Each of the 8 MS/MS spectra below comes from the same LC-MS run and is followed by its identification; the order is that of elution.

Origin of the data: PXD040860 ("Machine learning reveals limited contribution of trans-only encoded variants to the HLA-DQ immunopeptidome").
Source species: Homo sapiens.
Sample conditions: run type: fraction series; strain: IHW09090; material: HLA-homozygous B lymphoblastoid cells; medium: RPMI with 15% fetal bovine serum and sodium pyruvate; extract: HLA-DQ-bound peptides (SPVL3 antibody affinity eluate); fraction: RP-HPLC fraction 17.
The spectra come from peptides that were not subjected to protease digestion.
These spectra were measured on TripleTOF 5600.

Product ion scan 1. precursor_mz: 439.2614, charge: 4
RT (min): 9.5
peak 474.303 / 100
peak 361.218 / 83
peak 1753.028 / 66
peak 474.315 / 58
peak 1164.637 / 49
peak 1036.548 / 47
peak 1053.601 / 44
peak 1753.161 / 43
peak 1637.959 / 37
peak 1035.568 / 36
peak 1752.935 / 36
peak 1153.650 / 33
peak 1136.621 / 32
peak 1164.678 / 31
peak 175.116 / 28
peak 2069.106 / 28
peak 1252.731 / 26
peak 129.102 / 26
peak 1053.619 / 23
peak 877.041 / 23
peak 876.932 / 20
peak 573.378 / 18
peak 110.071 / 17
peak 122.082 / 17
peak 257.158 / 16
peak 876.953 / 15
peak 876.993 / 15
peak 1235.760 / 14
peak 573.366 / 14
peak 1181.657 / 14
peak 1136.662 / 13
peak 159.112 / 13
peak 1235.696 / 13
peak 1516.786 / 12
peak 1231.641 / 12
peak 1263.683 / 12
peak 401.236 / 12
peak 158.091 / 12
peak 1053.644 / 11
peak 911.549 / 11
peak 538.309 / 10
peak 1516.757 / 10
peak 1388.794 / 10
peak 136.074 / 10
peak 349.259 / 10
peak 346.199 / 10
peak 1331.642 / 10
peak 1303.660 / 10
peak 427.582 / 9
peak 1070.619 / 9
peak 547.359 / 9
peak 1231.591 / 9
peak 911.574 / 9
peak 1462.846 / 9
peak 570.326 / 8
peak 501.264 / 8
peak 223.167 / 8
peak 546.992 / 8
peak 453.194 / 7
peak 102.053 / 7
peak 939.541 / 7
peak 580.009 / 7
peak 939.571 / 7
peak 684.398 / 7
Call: VERLRRENQVLSVR 0.90
Matched peaks: 175.12 = y1, 361.22 = y3, 474.30 = y4, 573.37 = y5, 939.54 = b7, 1053.60 = b8, 1181.66 = b9, 427.58 = b10+++, 158.09 = y1-NH3, 257.16 = y2-NH3, 684.40 = y6-NH3, 1035.57 = b8-H2O, 1036.55 = b8-NH3, 1164.64 = b9-NH3, 1263.68 = b10-NH3, 1462.85 = b12-H2O, 911.55 = a7, 1153.65 = a9

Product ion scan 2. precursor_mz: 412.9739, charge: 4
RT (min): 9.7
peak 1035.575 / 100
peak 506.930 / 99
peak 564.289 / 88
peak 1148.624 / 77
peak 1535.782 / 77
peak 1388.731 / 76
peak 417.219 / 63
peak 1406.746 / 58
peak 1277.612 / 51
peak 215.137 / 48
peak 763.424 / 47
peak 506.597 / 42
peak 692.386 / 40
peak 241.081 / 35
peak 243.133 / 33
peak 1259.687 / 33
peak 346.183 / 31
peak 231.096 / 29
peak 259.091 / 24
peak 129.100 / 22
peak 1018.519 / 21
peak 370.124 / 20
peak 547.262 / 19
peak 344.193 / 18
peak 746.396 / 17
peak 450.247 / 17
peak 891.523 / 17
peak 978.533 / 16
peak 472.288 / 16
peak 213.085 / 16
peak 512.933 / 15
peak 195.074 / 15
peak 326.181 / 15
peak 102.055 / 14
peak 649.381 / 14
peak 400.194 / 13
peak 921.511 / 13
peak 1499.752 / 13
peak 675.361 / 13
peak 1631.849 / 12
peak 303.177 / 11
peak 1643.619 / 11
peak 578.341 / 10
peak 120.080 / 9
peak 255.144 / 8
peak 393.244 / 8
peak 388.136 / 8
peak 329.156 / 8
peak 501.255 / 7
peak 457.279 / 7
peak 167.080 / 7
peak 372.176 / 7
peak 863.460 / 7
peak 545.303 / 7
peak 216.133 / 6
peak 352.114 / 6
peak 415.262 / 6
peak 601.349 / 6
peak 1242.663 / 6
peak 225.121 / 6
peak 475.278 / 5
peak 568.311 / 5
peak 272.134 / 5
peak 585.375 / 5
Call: IEEELGSKAKFAGRN 0.99
Matched peaks: 346.18 = y3, 417.22 = y4, 564.29 = y5, 692.39 = y6, 763.42 = y7, 255.14 = y7+++, 891.52 = y8, 978.53 = y9, 1035.58 = y10, 1406.75 = y13, 1535.78 = y14, 243.13 = b2, 372.18 = b3, 272.13 = y2-NH3, 329.16 = y3-NH3, 400.19 = y4-NH3, 547.26 = y5-NH3, 675.36 = y6-NH3, 746.40 = y7-NH3, 1259.69 = y12-H2O, 1388.73 = y13-H2O, 225.12 = b2-H2O, 215.14 = a2, 216.13 = int(SK), 231.10 = int(EE-CO), 241.08 = int(EE-H2O), 259.09 = int(EE), 344.19 = int(GSKA), 370.12 = int(EEE-H2O), 388.14 = int(EEE), 102.06 = immonium E, 120.08 = immonium F

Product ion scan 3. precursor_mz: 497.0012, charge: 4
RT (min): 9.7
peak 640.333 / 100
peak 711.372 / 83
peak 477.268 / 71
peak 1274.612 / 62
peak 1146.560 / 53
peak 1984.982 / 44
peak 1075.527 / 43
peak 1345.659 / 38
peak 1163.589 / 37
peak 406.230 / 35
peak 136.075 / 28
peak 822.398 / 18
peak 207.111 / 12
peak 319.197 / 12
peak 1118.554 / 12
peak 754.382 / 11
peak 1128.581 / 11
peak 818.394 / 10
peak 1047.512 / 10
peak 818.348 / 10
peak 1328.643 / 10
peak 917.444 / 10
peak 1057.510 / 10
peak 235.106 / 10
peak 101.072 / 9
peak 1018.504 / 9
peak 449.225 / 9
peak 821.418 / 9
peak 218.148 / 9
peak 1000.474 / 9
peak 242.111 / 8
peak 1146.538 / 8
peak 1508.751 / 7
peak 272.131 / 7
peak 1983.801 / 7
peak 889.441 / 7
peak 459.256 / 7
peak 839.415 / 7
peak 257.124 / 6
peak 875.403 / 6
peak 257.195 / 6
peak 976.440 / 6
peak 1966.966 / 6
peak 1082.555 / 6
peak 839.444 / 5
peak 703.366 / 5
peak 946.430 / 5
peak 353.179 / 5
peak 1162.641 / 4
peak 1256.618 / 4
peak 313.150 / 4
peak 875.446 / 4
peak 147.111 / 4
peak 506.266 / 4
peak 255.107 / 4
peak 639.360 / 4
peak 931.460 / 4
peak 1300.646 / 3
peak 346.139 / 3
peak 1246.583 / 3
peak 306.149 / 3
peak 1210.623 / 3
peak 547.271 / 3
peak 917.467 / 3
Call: DRKM(ox)VGDVTGAQAYASTAK 0.99
Matched peaks: 147.11 = y1, 218.15 = y2, 319.20 = y3, 406.23 = y4, 477.27 = y5, 640.33 = y6, 711.37 = y7, 839.42 = y8, 272.13 = b2, 547.27 = b4, 703.37 = b6, 818.39 = b7, 917.44 = b8, 1018.50 = b9, 1075.53 = b10, 1146.56 = b11, 1274.61 = b12, 1345.66 = b13, 449.23 = b13+++, 459.26 = y5-H2O, 821.42 = y8-H2O, 822.40 = y8-NH3, 255.11 = b2-NH3, 639.36 = b6-CH4SO, 754.38 = b7-CH4SO, 1000.47 = b9-H2O, 1057.51 = b10-H2O, 1082.56 = b11-CH4SO, 1210.62 = b12-CH4SO, 1256.62 = b12-H2O, 1328.64 = b13-NH3, 875.40 = b17-H2O++, 1984.98 = parent, 235.11 = int(AY), 257.12 = int(GAQ), 101.07 = immonium Q, 136.08 = immonium Y

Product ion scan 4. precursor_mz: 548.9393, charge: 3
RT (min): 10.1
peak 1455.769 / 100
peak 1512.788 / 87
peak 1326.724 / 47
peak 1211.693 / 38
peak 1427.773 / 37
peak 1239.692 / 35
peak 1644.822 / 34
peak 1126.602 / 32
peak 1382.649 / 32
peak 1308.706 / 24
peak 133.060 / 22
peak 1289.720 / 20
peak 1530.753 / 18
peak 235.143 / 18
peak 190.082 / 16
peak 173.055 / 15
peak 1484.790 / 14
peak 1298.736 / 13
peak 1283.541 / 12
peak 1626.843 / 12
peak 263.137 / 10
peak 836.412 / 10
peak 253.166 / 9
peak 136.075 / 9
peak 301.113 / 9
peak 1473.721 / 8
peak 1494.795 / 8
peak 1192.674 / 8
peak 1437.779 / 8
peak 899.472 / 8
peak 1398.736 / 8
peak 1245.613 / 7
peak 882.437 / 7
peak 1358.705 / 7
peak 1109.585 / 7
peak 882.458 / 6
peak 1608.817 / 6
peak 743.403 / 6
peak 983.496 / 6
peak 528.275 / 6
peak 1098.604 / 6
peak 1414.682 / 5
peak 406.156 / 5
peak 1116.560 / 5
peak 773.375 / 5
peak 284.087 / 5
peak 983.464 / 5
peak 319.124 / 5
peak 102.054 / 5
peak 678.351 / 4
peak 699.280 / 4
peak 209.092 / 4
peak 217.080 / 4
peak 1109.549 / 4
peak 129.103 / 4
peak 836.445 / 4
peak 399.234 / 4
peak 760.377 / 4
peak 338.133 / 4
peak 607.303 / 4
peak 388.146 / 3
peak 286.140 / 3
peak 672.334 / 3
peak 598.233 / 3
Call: VYVNDAFGTAHRAHS 0.90
Matched peaks: 607.30 = y5, 678.35 = y6, 836.41 = y8, 983.50 = y9, 1382.65 = y13, 773.38 = y14++, 263.14 = b2, 235.14 = a2, 136.08 = immonium Y

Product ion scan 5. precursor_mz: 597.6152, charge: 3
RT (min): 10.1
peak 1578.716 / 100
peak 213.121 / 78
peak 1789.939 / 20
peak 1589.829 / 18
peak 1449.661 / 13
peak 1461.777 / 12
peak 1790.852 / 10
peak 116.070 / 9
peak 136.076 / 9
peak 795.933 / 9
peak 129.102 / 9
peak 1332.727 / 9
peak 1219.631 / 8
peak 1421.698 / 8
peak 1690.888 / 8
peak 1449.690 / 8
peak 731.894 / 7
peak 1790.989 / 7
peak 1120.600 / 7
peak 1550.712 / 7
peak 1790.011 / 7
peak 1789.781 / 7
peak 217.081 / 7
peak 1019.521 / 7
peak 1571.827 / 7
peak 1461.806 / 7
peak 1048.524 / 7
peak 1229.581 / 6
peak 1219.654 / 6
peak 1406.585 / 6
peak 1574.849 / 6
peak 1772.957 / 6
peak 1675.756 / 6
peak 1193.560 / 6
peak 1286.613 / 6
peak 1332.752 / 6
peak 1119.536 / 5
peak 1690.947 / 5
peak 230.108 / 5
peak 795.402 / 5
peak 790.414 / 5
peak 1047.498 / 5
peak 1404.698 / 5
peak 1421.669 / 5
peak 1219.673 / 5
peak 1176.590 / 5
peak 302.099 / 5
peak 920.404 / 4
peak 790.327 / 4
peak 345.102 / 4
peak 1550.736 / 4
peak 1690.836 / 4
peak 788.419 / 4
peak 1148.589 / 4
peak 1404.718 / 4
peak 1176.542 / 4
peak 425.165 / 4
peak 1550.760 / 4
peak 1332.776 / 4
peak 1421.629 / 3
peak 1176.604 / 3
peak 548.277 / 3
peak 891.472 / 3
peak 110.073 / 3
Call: GDETGAKVERADGYEPP 0.90
Matched peaks: 116.07 = y1, 213.12 = y2, 302.10 = b3, 1229.58 = b12, 1286.61 = b13, 1449.66 = b14, 1578.72 = b15, 1675.76 = b16, 1421.67 = a14, 1550.71 = a15, 136.08 = immonium Y

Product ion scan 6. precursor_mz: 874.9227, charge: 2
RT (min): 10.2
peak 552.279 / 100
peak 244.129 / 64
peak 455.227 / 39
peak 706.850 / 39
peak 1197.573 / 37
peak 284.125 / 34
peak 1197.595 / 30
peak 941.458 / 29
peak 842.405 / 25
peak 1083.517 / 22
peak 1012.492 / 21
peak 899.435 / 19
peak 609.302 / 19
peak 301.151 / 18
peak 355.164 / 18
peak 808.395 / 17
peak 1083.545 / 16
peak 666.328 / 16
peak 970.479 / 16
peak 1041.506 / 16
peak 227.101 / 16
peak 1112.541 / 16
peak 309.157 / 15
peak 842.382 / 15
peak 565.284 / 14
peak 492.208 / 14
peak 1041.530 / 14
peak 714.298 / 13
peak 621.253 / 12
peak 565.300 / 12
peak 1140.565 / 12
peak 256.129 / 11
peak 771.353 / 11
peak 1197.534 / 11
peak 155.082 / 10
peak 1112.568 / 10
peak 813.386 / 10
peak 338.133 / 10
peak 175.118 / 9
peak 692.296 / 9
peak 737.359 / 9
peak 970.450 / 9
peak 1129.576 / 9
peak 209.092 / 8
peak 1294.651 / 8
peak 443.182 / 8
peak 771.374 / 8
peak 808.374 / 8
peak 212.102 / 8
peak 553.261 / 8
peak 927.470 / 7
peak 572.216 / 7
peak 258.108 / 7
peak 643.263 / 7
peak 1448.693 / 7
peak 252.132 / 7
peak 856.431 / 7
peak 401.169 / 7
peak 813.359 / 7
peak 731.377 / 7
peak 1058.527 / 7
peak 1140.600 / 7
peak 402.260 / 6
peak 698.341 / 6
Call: KPSEEEAAVAAGGPPGGPQ 0.90
Matched peaks: 244.13 = y2, 301.15 = y3, 455.23 = y5, 552.28 = y6, 609.30 = y7, 666.33 = y8, 737.36 = y9, 808.40 = y10, 771.35 = b7, 842.38 = b8, 941.46 = b9, 1012.49 = b10, 1083.55 = b11, 1140.57 = b12, 1197.57 = b13, 1294.65 = b14, 1448.69 = b16, 227.10 = y2-NH3, 284.13 = y3-NH3, 553.26 = b5-H2O, 155.08 = int(GP), 212.10 = int(GGP), 309.16 = int(GGPP), 401.17 = int(EEAA)

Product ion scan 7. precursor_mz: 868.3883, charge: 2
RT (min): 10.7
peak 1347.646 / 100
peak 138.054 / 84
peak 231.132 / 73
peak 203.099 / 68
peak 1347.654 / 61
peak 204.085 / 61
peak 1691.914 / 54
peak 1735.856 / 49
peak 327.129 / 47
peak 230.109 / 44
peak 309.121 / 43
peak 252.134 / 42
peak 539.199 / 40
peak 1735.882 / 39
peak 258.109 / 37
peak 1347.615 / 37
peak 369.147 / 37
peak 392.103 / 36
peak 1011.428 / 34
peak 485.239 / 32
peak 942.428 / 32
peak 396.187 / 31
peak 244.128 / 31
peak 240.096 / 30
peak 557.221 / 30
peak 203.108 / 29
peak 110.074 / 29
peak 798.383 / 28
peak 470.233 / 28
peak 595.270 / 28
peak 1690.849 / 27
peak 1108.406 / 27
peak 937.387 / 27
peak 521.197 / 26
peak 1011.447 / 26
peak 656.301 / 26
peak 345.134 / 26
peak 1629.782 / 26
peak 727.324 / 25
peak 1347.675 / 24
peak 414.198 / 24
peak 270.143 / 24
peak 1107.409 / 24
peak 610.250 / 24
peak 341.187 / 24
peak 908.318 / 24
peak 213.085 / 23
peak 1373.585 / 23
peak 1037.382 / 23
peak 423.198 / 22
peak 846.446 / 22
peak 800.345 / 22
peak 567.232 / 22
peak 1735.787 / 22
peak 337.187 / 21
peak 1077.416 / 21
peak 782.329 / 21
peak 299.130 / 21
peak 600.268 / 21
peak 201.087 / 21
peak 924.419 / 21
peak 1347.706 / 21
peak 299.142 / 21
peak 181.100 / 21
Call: GSPTAAEGEAASAASSTSSP 0.90
Matched peaks: 203.10 = y2, 414.20 = b5, 485.24 = b6, 800.35 = b9, 942.43 = b11, 396.19 = b5-H2O, 782.33 = b9-H2O, 924.42 = b11-H2O, 1011.45 = b12-H2O

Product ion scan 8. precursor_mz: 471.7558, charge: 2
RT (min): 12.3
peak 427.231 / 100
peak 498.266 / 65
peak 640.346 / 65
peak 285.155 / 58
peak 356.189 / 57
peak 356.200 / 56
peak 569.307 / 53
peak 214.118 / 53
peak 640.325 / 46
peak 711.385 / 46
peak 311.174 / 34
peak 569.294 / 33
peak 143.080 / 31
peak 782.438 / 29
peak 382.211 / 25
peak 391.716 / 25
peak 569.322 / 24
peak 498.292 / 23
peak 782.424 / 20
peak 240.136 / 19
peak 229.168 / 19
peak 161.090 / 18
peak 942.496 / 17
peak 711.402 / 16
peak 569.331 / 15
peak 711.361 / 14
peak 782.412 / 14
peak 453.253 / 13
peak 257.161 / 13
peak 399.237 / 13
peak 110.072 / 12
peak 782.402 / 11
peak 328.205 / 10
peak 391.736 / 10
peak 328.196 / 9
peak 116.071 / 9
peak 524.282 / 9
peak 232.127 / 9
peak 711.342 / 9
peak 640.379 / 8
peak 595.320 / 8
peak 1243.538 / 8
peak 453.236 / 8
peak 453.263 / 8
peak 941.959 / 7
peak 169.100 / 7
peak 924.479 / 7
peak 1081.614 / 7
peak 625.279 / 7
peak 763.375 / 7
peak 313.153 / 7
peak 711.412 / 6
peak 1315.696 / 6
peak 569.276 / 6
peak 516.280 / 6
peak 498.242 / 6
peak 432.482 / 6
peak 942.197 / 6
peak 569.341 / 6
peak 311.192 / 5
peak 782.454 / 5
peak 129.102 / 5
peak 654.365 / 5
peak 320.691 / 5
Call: AAAAAAAAAAAAA 0.99
Matched peaks: 161.09 = y2, 232.13 = y3, 516.28 = y7, 143.08 = b2, 214.12 = b3, 285.16 = b4, 356.19 = b5, 427.23 = b6, 498.27 = b7, 569.31 = b8, 640.35 = b9, 711.39 = b10, 782.41 = b11, 257.16 = a4, 328.20 = a5, 399.24 = a6, 942.50 = parent